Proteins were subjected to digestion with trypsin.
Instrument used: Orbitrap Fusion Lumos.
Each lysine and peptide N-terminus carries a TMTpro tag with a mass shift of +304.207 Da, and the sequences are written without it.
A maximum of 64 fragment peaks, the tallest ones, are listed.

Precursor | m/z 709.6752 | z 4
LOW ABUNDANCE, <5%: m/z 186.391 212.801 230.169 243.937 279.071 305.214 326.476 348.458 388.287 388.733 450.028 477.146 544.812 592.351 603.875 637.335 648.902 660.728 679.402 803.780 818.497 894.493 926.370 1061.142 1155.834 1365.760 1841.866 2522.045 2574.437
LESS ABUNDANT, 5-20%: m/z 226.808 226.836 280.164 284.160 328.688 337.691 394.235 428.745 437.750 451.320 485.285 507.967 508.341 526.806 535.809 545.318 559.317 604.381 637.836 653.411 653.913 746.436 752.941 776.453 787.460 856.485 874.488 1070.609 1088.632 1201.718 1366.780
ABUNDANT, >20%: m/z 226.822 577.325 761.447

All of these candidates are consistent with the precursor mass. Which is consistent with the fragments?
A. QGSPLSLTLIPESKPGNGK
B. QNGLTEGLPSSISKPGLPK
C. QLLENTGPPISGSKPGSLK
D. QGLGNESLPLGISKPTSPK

A, i.e. QGSPLSLTLIPESKPGNGK. Count the b and y ions that match: 12 for A, 1 for B, 1 for C and 2 for D.

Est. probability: 99%
What each peak is:
305.214 intact tag
388.733 y5^2+
451.320 y1
507.967 y9^3+
508.341 y2
559.317 b3-H2O
577.325 b3
679.402 y4
746.436 int(PESK)
752.941 y9-NH3^2+
761.447 y9^2+
776.453 y5
787.460 b5
856.485 b6-H2O
874.488 b6
1070.609 b8-H2O
1088.632 b8
1201.718 b9